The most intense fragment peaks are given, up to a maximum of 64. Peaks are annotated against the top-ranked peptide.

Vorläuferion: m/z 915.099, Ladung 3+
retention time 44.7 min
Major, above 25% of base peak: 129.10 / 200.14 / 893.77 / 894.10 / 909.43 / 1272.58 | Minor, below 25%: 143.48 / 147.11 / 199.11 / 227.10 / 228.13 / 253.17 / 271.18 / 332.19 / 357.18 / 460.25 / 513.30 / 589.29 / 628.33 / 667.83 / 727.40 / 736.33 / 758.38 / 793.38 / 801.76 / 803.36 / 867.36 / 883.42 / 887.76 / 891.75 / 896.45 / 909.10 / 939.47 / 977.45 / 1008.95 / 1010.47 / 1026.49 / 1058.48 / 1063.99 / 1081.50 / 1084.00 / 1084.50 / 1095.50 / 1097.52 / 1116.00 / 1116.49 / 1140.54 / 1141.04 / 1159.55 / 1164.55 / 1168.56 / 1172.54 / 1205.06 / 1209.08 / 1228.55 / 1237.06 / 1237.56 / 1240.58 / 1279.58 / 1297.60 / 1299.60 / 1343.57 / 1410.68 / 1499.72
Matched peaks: y1 +K = 147.11, y3 +GQ = 332.19, y4 +Q = 460.25, y5 +E = 589.29, y6 +M[Oxidation] = 736.33, y7 +M = 867.36, y9 +TI = 1081.50, y10 +M[Oxidation] = 1228.55, y11 +D = 1343.57, y17^2 = 1008.95, y18^2 +V = 1058.48, y19^2 +D = 1116.00, y20^2 +L = 1172.54, y21^2 +E = 1237.06, y22^2 +A = 1272.58, b2 +AK = 200.14, b3 +A = 271.18, b5 +EL = 513.30, b6 +D = 628.33, b7 +V = 727.40, b11 = 1159.55, b14^2 +LKD = 758.38, y1-H2O = 129.10, y18-CH4SO^2 = 1026.49, y19-CH4SO^2 = 1084.00, y20-CH4SO^2 = 1140.54, y21-CH4SO^2 = 1205.06, y22-CH4SO^2 = 1240.58, b3-H2O = 253.17, precursor-CH4SO^3 = 893.77, precursor-H2O^3 = 909.10, precursor-NH3^3 = 909.43, precursor-CH4SO^3 isotope = 894.10, y19-CH4SO^2 isotope = 1084.50, y19^2 isotope = 1116.49, y20-CH4SO^2 isotope = 1141.04, y21^2 isotope = 1237.56
Assignment: AKAELDVSESELKDM[Oxidation]TIMM[Oxidation]EQGQK, moderate, 65%; or AKAELDVSESELKDM[Oxidation]TIM[Oxidation]MEQGQK, very low, 30%
Too few site-determining ions to place the modification firmly.
Source protein: Chromosome condensation protein dpy-27 (dpy-27, P48996); Location: 504-527; Species: Caenorhabditis elegans

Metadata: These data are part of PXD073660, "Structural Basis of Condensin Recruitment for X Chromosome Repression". The biological source of the sample is Caenorhabditis elegans. The sample: treatment: BS3 cross-linking; dose: 0.5 mM BS3; extract: in-gel trypsin digest of cross-linked bands. Digested with trypsin. The spectra were recorded on Orbitrap Ascend.